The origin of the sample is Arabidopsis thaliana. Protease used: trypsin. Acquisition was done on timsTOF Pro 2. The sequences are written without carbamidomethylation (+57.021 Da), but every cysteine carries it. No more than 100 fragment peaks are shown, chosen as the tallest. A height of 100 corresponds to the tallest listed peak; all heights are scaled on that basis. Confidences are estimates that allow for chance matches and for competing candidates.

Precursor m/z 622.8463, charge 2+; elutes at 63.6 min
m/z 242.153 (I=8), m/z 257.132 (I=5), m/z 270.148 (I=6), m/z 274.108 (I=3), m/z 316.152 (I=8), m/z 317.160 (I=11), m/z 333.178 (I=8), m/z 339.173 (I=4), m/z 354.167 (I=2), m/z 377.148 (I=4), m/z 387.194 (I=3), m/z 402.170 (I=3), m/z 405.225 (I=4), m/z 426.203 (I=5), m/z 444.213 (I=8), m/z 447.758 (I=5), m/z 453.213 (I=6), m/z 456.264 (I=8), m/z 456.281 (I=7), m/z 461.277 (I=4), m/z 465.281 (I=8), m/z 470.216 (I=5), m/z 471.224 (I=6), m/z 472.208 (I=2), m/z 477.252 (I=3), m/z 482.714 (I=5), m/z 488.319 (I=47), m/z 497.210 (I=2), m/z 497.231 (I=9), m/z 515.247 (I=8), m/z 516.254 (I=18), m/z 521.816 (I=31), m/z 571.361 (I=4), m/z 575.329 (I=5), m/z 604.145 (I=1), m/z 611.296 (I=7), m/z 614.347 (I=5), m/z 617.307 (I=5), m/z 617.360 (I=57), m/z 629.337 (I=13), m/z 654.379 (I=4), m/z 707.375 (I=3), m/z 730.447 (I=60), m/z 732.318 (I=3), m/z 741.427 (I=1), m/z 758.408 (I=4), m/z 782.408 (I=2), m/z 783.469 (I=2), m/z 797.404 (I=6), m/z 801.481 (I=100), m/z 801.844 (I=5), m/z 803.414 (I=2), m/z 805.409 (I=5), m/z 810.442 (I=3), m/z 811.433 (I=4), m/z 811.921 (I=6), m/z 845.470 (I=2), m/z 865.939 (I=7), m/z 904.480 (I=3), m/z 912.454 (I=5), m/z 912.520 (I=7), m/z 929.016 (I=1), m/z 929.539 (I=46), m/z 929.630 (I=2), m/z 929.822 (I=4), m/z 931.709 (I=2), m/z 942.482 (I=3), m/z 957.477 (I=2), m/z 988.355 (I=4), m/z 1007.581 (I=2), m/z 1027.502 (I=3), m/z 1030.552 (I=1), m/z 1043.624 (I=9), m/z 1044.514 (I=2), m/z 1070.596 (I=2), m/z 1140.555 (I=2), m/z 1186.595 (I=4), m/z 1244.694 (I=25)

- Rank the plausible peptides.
  SDIQALESIIR (very strong)

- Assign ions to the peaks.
  316.15 (b3), 426.20 (b4-H2O), 444.21 (b4), 456.26 (y8-H2O^2), 465.28 (y8^2), 488.32 (y4), 497.23 (b5-H2O), 515.25 (b5), 521.82 (y9^2), 611.30 (b6-NH3), 617.36 (y5), 730.45 (y6), 783.47 (y7-H2O), 801.48 (y7), 912.52 (y8-NH3), 929.54 (y8), 957.48 (b9)

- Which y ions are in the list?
  y4, y5, y6, y7, y8 and y9.

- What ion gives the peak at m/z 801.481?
  m/z: 801.481 | Ion: y7 | Description: the last 7 residues (ALESIIR), charge 1+